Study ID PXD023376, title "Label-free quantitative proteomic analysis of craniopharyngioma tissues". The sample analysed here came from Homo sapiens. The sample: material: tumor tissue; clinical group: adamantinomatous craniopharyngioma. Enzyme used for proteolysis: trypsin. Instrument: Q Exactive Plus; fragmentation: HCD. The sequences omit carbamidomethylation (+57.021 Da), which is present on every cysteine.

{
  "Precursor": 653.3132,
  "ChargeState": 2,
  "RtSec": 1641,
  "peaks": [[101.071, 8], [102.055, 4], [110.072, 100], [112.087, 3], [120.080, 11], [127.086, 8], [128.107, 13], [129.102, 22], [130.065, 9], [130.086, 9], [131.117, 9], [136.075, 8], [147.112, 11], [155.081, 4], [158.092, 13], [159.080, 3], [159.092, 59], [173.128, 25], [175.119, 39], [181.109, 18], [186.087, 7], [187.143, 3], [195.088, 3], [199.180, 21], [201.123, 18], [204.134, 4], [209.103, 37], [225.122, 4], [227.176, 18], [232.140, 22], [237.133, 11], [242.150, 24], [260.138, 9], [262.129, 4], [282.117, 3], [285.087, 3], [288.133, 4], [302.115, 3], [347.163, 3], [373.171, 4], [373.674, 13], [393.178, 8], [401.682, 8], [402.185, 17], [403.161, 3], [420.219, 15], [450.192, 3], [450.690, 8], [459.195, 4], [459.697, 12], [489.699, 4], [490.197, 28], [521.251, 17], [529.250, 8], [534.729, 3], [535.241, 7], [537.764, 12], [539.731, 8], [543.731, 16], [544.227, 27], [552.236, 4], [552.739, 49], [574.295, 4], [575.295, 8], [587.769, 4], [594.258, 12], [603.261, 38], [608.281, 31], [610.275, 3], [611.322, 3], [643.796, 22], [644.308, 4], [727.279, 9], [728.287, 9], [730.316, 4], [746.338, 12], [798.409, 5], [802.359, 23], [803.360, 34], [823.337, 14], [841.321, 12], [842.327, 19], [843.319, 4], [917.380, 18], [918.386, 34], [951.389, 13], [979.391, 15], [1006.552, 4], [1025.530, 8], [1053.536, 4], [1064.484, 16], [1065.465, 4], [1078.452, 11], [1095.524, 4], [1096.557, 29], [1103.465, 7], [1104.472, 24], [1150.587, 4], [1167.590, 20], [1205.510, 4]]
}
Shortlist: {"IQLQCQDGSTR": 0.90}
Modified residues: only the fixed ones
Formula: C51H88N18O20S
Precursor error: -1.9 ppm
Organism: Homo sapiens
Precursor neutral mass: 1304.612 Da
Labelled peaks: 101.071 is immonium Q | 112.087 is immonium R-NH3 | 158.092 is y1-NH3 | 175.119 is y1 | 225.122 is b2-NH3 | 242.150 is b2 | 403.161 is y7-H2O²⁺ | 420.219 is y4 | 535.241 is y5 | 587.769 is y10-H2O²⁺ | 644.308 is precursor-H2O²⁺ | 823.337 is y7 | 951.389 is y8 | 1064.484 is y9